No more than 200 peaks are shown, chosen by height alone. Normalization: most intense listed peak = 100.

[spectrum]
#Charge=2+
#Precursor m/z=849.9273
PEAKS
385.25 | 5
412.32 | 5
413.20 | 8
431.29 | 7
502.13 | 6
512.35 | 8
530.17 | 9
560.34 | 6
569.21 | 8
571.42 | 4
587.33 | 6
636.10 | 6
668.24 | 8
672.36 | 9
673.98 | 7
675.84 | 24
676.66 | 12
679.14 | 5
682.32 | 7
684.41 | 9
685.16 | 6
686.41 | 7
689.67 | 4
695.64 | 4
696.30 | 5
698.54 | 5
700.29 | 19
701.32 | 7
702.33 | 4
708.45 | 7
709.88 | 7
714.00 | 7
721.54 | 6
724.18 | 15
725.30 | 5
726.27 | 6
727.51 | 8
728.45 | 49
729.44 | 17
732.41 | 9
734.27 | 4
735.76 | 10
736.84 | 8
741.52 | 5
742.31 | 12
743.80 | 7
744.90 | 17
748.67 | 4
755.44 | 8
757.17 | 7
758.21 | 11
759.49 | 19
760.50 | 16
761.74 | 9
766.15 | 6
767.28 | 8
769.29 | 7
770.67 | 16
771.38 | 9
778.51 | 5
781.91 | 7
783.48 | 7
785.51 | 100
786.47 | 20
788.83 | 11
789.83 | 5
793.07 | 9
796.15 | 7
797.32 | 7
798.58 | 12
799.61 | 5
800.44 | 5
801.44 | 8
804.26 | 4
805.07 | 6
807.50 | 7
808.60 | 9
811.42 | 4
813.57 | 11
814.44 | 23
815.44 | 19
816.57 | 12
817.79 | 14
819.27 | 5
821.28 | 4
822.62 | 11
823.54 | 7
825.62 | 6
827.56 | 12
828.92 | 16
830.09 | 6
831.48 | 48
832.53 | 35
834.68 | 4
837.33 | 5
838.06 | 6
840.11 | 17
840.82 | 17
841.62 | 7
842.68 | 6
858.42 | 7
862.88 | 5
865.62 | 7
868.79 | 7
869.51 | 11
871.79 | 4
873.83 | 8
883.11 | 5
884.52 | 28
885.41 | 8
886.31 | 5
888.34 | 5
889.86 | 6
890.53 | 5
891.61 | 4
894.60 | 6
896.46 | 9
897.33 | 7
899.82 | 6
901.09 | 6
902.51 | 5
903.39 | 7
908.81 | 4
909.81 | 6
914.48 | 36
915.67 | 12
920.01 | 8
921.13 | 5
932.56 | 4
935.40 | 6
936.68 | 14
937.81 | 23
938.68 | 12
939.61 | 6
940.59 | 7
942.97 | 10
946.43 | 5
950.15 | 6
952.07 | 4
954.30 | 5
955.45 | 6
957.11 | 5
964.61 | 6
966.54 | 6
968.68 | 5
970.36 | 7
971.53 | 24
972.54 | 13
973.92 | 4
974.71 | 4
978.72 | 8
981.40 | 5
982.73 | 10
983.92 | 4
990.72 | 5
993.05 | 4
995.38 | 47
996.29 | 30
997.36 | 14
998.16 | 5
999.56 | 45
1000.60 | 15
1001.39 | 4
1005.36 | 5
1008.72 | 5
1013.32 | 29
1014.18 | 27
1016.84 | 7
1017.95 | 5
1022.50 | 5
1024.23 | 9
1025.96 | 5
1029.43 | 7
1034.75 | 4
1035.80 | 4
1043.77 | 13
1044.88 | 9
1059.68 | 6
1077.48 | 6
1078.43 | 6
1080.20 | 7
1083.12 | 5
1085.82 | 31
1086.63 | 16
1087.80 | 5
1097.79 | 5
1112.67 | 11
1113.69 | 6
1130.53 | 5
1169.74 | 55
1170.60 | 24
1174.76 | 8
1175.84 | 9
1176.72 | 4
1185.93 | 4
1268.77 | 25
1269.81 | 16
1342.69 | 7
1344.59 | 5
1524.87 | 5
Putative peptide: EAMVVGLDVGPNDQVR
Assignment confidence: 0.99
Matched intensity: 29% | Bond coverage: 9 of 15 | Protein match: tRNA uridine 5-carboxymethylaminomethyl modification enzyme C-terminal subdomain domain-containing protein (CHLRE_10g428678v5, A0A2K3D9P2) | Position in protein: 209-224 | Precursor neutral mass: 1697.840 Da
Assignments:
m/z 785.51: y7
m/z 1169.74: y11
m/z 728.45: y6
m/z 999.56: y9
m/z 914.48: b9
m/z 884.52: y8
m/z 1268.77: y12
m/z 1170.60: y11 13C
m/z 971.53: b10
m/z 786.47: y7 13C
m/z 700.29: b7
m/z 729.44: y6 13C
m/z 1269.81: y12 13C
m/z 1000.60: y9 13C
m/z 972.54: b10 13C
m/z 915.67: b9 13C
m/z 1112.67: y10
m/z 672.36: a7
m/z 896.46: b9-H2O
m/z 684.41: y13(2+)
m/z 885.41: y8 13C
m/z 512.35: b5-H2O
m/z 413.20: b4-H2O
m/z 701.32: b7 13C
m/z 431.29: b4
m/z 587.33: b6
m/z 1113.69: y10 13C
m/z 1524.87: b15
m/z 385.25: y3-NH3

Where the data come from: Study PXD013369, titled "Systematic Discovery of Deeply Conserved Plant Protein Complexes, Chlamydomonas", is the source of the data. Sampled organism(s): Chlamydomonas reinhardtii. The sample: run type: fraction series; strain: UTEX 2337 (cell wall-less); material: whole cells; extract: nuclear extract (CelLytic PN kit); method: size exclusion fractionation (BioSep-SEC-s4000), Orbitrap Fusion; fraction: 27. Peptides were generated by digestion with trypsin. Low-resolution MS/MS; allow 0.5 m/z on fragment masses.